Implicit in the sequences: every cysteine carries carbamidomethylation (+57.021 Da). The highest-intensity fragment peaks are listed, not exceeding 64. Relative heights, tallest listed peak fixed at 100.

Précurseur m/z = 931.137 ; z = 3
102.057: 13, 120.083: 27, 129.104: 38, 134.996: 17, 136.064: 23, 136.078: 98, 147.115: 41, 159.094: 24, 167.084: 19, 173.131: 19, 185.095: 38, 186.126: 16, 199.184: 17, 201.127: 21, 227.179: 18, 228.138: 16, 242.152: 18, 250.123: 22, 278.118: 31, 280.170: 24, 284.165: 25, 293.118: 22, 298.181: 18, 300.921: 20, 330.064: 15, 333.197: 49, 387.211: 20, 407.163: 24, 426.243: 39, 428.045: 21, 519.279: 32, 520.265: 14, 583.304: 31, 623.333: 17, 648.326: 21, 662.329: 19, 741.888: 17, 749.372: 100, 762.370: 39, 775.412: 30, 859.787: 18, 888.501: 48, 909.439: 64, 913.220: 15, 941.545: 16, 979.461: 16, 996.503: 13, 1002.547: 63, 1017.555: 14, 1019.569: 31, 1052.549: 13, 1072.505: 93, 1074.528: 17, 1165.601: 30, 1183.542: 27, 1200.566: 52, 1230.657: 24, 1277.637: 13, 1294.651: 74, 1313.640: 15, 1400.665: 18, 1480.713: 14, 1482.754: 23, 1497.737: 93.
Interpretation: GKTVEM(+15.99)LINYEPSLQYFNEWWK
Certainty: almost certain
Monoisotopic mass: 2790.3363 Da
Share of listed intensity explained: 80%
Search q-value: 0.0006
From protein: Glucose-6-phosphate isomerase (pgi, A0A1D2LA04)
Location: 264-285
Species: Brochothrix thermosphacta
Order not shown by the fragments: G1-K2, T3-M6, P12-S13
Assignments:
102.057: 13 imm E, 120.083: 27 imm F, 129.104: 38 y1-H2O, 134.996: 17 ?, 136.064: 23 ?, 136.078: 98 imm Y, 147.115: 41 y1, 159.094: 24 imm W, 167.084: 19 int PS-H2O, 173.131: 19 int TV-CO, 185.095: 38 int PS, 186.126: 16 b2, 199.184: 17 int LI-CO, 201.127: 21 int TV, 227.179: 18 int LI, 228.138: 16 int IN, 242.152: 18 int LQ, 250.123: 22 int NY-CO, 278.118: 31 int NY, 280.170: 24 int PSL-H2O, 284.165: 25 ?, 293.118: 22 int YE, 298.181: 18 int PSL, 300.921: 20 ?, 330.064: 15 ?, 333.197: 49 y2, 387.211: 20 ?, 407.163: 24 int NYE, 426.243: 39 int PSLQ, 428.045: 21 ?, 519.279: 32 y3, 520.265: 14 ?, 583.304: 31 b10^2, 623.333: 17 ?, 648.326: 21 y4, 662.329: 19 b6, 741.888: 17 ?, 749.372: 100 y11^2, 762.370: 39 y5, 775.412: 30 b7, 859.787: 18 ?, 888.501: 48 b8, 909.439: 64 y6, 913.220: 15 ?, 941.545: 16 ?, 979.461: 16 ?, 996.503: 13 ?, 1002.547: 63 b9, 1017.555: 14 ?, 1019.569: 31 ?, 1052.549: 13 ?, 1072.505: 93 y7, 1074.528: 17 ?, 1165.601: 30 b10, 1183.542: 27 y8-NH3, 1200.566: 52 y8, 1230.657: 24 b11-CH4SO, 1277.637: 13 b11-NH3, 1294.651: 74 b11, 1313.640: 15 y9, 1400.665: 18 ?, 1480.713: 14 y11-NH3, 1482.754: 23 ?, 1497.737: 93 y11.

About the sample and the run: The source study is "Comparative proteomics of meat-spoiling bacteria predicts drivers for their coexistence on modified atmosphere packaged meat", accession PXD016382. Sample conditions: material: bacterial cells; medium: meat simulation medium; time: exponential growth phase. Cleavage enzyme: trypsin. The instrument was Q Exactive HF-X, and the fragmentation method was HCD.